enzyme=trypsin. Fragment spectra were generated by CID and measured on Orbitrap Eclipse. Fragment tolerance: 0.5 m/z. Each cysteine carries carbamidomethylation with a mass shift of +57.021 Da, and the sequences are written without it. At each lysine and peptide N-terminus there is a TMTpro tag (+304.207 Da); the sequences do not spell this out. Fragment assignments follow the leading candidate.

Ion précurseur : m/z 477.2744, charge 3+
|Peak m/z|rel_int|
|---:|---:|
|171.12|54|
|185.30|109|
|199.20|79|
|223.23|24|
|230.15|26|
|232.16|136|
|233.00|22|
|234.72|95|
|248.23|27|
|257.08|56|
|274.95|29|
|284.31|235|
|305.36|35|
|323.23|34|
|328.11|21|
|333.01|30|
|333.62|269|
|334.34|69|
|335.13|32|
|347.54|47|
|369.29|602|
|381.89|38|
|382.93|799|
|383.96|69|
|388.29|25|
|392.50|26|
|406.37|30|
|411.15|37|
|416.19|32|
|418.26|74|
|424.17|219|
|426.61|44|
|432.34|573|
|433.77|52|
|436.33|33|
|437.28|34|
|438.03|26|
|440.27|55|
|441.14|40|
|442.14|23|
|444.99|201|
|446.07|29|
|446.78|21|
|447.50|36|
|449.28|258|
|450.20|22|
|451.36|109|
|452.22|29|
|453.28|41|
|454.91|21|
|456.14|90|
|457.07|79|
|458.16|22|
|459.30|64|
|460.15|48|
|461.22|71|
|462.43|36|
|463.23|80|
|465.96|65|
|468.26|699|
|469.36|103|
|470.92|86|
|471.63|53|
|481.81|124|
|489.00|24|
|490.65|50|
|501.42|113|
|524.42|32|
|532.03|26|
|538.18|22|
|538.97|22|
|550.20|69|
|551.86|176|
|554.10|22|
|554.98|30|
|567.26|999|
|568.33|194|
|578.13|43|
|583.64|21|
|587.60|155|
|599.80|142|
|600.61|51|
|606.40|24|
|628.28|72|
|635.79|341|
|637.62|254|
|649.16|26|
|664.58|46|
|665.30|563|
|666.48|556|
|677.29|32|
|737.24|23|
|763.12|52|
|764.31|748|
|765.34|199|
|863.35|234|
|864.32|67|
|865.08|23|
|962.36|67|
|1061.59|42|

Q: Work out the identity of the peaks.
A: 185.30 -> y3++, 232.16 -> y2, 234.72 -> y4++, 284.31 -> y5++, 333.62 -> y6++, 369.29 -> y3, 382.93 -> b5++, 432.34 -> b6++, 463.23 -> b2, 468.26 -> y4, 469.36 -> y4 M+1, 481.81 -> b7++, 567.26 -> y5, 568.33 -> y5 M+1, 599.80 -> b9++, 665.30 -> b4, 764.31 -> b5, 863.35 -> b6, 864.32 -> b6 M+1, 962.36 -> b7, 1061.59 -> b8

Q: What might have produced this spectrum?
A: SASDVVVVHGR (99%)

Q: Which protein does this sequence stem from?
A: 3-ketoacyl-CoA thiolase A, peroxisomal (Acaa1a, Q921H8), residues 34 to 44 (not unique: other genes encoding it, 1).

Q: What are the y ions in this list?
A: y2, y3, y4, y5 and y6.

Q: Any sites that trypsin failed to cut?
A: Missed cleavages: none.

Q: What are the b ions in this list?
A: b2, b4, b5, b6, b7, b8 and b9.